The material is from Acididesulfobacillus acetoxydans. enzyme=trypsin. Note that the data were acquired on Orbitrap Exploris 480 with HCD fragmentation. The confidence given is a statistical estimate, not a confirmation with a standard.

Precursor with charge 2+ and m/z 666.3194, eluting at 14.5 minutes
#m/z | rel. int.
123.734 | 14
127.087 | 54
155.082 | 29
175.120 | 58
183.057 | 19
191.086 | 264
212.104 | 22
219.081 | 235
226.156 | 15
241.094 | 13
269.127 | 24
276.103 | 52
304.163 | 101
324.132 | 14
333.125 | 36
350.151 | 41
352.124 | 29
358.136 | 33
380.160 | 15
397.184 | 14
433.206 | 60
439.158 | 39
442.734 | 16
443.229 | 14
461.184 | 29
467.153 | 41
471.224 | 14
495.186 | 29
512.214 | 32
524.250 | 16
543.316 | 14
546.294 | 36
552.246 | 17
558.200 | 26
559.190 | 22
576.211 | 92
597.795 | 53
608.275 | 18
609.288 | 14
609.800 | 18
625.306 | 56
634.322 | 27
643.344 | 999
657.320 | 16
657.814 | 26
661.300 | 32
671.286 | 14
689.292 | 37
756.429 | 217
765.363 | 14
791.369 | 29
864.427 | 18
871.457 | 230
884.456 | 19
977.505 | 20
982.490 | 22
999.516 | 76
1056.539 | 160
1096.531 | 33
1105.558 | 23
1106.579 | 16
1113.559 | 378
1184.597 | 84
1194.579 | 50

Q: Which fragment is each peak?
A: 155.082: b2-CH4SO, 175.120: y1, 191.086: a2, 212.104: b3-CH4SO, 219.081: b2, 269.127: b4-CH4SO, 276.103: b3, 304.163: y2, 333.125: b4, 358.136: int GGQD, 397.184: b5-CH4SO, 433.206: y3, 461.184: b5, 512.214: b6-CH4SO, 546.294: y4, 558.200: b6-H2O, 559.190: b6-NH3, 576.211: b6, 634.322: p-CH4SO++, 643.344: y5, 657.320: p-H2O++, 661.300: a7, 671.286: b7-H2O, 689.292: b7, 756.429: y6, 871.457: y7, 982.490: y8-NH3, 999.516: y8, 1056.539: y9, 1096.531: y10-NH3, 1113.559: y10, 1184.597: y11

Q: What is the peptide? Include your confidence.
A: M(ox)AGGQDIPIEER
Est. probability: 99%

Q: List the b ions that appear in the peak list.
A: b2, b3, b4, b5, b6 and b7.

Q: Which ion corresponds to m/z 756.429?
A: m/z 756.429 is identified as y6, representing the last 6 residues (IPIEER), charge 1+.

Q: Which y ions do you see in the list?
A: y1, y2, y3, y4, y5, y6, y7, y8, y9, y10 and y11.

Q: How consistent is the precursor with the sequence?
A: The calculated m/z equals 666.3166; accordingly, the error equals +4.2 ppm.